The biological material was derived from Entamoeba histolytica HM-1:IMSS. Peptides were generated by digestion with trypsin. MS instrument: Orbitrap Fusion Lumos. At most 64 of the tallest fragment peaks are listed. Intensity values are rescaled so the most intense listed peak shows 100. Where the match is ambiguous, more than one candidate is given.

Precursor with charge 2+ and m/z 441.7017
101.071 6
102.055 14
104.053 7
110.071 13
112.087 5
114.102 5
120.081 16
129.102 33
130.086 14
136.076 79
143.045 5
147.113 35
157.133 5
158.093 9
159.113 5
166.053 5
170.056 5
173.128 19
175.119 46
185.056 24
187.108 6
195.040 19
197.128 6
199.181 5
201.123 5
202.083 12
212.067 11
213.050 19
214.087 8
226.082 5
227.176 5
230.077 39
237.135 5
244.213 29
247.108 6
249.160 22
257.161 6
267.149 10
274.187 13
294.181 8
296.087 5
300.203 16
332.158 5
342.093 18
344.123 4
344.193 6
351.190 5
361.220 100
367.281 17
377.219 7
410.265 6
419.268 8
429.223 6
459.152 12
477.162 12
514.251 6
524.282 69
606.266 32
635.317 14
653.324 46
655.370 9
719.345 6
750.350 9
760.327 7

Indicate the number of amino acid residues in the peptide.
Residue count: 7.

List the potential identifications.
{"DNEYSVR": "99%"}

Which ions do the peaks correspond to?
102.055 imm. E, 112.087 imm. R-NH3, 136.076 imm. Y, 158.093 y1-NH3, 159.113 SV-CO internal, 175.119 y1, 187.108 SV internal, 202.083 a2, 212.067 b2-H2O, 213.050 b2-NH3, 230.077 b2, 257.161 y2-NH3, 274.187 y2, 342.093 b3-NH3, 344.193 y3-NH3, 361.220 y3, 524.282 y4, 635.317 y5-H2O, 653.324 y5

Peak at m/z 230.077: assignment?
The peak at m/z 230.077 is assigned to b2, which represents the first 2 residues (DN), charge 1+.

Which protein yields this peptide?
Translation initiation factor eIF2B subunit epsilon (EHI_131020, C4LXH0), residues 253 to 259.